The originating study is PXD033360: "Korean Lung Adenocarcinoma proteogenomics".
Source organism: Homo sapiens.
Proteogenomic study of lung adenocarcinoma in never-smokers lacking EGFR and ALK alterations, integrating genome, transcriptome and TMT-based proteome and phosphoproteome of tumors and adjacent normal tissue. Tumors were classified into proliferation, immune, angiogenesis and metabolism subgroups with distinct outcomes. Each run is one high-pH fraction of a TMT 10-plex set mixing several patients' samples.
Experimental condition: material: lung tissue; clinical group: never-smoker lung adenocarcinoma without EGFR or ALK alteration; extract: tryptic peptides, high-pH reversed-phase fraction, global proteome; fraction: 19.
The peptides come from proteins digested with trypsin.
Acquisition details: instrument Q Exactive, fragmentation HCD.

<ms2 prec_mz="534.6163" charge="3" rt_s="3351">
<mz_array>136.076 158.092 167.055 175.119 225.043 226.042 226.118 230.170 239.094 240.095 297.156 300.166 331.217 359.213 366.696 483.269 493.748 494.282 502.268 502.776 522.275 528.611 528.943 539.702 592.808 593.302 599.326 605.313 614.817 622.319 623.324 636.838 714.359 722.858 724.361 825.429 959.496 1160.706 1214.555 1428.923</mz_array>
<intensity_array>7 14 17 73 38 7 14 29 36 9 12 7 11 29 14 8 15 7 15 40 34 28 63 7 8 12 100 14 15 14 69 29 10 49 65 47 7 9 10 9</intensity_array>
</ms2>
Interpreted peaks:
- y5+, 599.326
- y1+, 175.119
- b3+, 623.324
- prec-NH3+++, 528.943
- y7-NH3+, 825.429
- b2+, 522.275
- whole tag, 230.170
- b1+, 359.213
- prec-H2O+++, 528.611
- b8++, 614.817
- b6-NH3++, 493.748
- y4+, 502.268
- y10++, 622.319
- b3-H2O+, 605.313
- internal PQ, 226.118
- y1-NH3+, 158.092
- internal PQA, 297.156
- a1+, 331.217
- b10++, 714.359
- immonium Y, 136.076
- a2+, 494.282
- y5++, 300.166
Ranked matches:
#1 (tmt)-EYTHSRPQAQR | near certain
Modifications: a TMT 6/10/11-plex tag on the N-terminus
Calculated mass: 1600.8273 Da
Backbone bonds with an ion: 7 of 10
Taxon: Homo sapiens
Precursor neutral mass: 1600.827 Da
Order not fixed by the main ion series: H4-R6, A9-Q10